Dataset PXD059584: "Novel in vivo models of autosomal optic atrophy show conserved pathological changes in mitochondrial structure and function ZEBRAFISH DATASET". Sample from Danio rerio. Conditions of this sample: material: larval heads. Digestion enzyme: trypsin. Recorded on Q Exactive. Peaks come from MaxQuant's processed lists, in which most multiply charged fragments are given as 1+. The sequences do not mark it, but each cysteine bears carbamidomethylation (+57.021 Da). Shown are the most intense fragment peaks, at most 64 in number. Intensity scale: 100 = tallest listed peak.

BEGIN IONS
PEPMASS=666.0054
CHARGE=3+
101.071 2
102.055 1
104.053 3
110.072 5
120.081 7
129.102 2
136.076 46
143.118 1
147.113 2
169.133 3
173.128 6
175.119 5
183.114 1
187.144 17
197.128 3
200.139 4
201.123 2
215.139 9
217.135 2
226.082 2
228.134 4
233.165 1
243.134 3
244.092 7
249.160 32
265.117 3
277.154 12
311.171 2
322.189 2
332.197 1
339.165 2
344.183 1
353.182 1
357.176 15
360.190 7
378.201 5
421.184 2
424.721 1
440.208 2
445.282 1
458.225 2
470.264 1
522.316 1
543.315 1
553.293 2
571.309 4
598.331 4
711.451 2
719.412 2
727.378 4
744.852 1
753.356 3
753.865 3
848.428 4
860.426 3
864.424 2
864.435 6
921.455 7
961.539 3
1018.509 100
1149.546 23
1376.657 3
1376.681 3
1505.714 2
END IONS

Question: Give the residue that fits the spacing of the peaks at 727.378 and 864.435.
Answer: The spacing comes out at 137.057. That corresponds to histidine (H), residue mass 137.059.

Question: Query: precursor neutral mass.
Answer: Take the m/z, subtract 1.00728, multiply what remains by 3, and you get 1994.994 Da.

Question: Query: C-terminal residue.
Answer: R, arginine.

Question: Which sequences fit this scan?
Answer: LYTIENLMPGHEYIFR
Match confidence: 0.99

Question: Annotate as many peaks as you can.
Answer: imm. E 102.06, imm. M 104.05, imm. H 110.07, imm. F 120.08, imm. Y 136.08, y1 175.12, internal TI-28 187.14, internal TI-18 197.13, internal NL-28 200.14, internal TI 215.14, internal EN-18 226.08, internal NL 228.13, internal IE 243.13, internal EN 244.09, a2 249.16, internal YT 265.12, b2 277.15, y2 322.19, internal IEN-18 339.17, internal TIE 344.18, internal IEN 357.18, b3-18 360.19, b3 378.20, internal PGHE 421.18, internal TIEN 458.23, internal IENL 470.26, y4 598.33, y5 727.38, y12-17^2 744.85, y12^2 753.36, y12^2 iso1 753.87, y14^2 860.43, y6 864.44, y7 921.46, y8 1018.51, y9 1149.55, y11 1376.68, y12 1505.71

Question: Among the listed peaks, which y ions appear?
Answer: y1, y2, y4, y5, y6, y7, y8, y9, y11, y12 and y14.

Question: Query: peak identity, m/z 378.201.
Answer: That's b3 at m/z 378.201, in other words the first 3 residues (LYT), charge 1+.